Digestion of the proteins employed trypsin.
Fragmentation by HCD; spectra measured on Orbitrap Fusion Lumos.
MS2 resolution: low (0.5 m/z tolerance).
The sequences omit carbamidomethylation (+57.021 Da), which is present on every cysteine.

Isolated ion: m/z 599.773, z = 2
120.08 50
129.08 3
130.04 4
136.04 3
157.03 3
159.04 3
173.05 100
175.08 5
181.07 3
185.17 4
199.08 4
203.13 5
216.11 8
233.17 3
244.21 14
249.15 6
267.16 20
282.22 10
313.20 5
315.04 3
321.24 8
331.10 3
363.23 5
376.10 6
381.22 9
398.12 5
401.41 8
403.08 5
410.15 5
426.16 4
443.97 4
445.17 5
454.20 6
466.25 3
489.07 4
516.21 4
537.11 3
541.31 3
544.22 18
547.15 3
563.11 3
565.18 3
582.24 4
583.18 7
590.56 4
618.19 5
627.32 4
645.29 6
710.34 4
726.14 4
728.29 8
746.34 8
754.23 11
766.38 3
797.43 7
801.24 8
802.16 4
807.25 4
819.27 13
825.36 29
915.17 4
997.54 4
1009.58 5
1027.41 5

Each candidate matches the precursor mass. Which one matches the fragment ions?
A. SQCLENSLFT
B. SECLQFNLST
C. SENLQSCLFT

A = SQCLENSLFT. Matching b and y ions: 8 for A, 2 for B and 6 for C.

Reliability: 0.99
Assigned peaks: 267.16 = y2; 710.34 = y6; 216.11 = b2; 376.10 = b3; 618.19 = b5; 819.27 = b7; 249.15 = y2-H2O; 199.08 = b2-NH3; 801.24 = b7-H2O; 802.16 = b7-H2O isotope